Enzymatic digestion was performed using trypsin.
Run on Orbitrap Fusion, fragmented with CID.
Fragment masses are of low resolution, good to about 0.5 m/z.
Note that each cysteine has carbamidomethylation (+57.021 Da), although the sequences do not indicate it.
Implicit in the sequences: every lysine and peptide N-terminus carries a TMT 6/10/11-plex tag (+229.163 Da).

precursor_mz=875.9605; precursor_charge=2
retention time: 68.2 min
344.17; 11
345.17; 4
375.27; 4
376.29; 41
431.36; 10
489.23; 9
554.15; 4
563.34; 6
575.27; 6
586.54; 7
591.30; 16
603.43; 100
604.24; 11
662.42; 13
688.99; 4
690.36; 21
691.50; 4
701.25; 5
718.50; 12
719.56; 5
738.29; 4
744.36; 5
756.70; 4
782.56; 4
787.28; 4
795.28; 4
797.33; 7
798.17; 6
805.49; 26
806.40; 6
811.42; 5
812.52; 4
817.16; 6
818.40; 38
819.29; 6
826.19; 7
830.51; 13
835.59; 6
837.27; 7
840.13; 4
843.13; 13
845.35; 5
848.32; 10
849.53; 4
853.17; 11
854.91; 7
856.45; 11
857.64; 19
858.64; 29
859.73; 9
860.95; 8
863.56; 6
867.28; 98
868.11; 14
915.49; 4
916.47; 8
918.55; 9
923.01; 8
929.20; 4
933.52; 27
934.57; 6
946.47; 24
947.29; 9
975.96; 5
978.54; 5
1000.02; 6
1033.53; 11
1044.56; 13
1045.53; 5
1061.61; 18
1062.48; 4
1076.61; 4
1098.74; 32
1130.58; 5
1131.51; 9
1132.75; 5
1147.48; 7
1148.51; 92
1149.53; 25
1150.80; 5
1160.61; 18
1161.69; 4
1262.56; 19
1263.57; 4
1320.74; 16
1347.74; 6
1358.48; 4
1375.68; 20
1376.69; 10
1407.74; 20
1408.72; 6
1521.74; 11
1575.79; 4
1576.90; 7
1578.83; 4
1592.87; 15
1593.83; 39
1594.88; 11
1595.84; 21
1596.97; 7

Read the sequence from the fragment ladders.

Neutral precursor mass: 1749.906 Da, from m/z 875.9605 at charge 2+.

y series, read from the C-terminus, beginning at water plus a proton (19.018):
y1 376.29: +357.27 = K(+229.16)
y2 489.23: +112.94 = L/I
y3 603.43: +114.20 = N
y4 718.50: +115.07 = D
y5 805.49: +86.99 = S
y6 933.52: +128.03 = Q
y7 1061.61: +128.09 = Q
y8 1160.61: +99.00 = V
y9 1320.74: +160.13 = C(+57.02)
y10 1407.74: +87.00 = S
Whole peptide (MH+) minus the last y ion: 343.17 = N with the terminal +229.16

Start at 1.007 (a proton) and follow the b series from the N-terminus:
b1 344.17: +343.16 = N with the terminal +229.16
b2 431.36: +87.19 = S
b3 591.30: +159.94 = C(+57.02)
b4 690.36: +99.06 = V
b5 818.40: +128.04 = Q
b6 946.47: +128.07 = Q
b7 1033.53: +87.06 = S
b8 1148.51: +114.98 = D
b9 1262.56: +114.05 = N
b10 1375.68: +113.12 = L/I
Difference between MH+ less water and the last b ion: 357.22 = K(+229.16)

NSCVQQSDNLK is the matched peptide, and its calculated mass is 1749.909 Da. The ladders do not distinguish L from I.

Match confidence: 99%
Peak identities:
344.17 b1
376.29 y1
431.36 b2
489.23 y2
563.34 a3
591.30 b3
603.43 y3
604.24 y3 iso1
662.42 a4
690.36 b4
691.50 b4 iso1
718.50 y4
719.56 y4 iso1
805.49 y5
806.40 y5 iso1
818.40 b5
819.29 b5 iso1
867.28 parent-H2O(2+)
915.49 y6-H2O
916.47 y6-NH3
933.52 y6
934.57 y6 iso1
946.47 b6
947.29 b6 iso1
1033.53 b7
1044.56 y7-NH3
1045.53 y7-NH3 iso1
1061.61 y7
1062.48 y7 iso1
1130.58 b8-H2O
1131.51 b8-NH3
1148.51 b8
1149.53 b8 iso1
1160.61 y8
1161.69 y8 iso1
1262.56 b9
1263.57 b9 iso1
1320.74 y9
1375.68 b10
1376.69 b10 iso1
1407.74 y10
1408.72 y10 iso1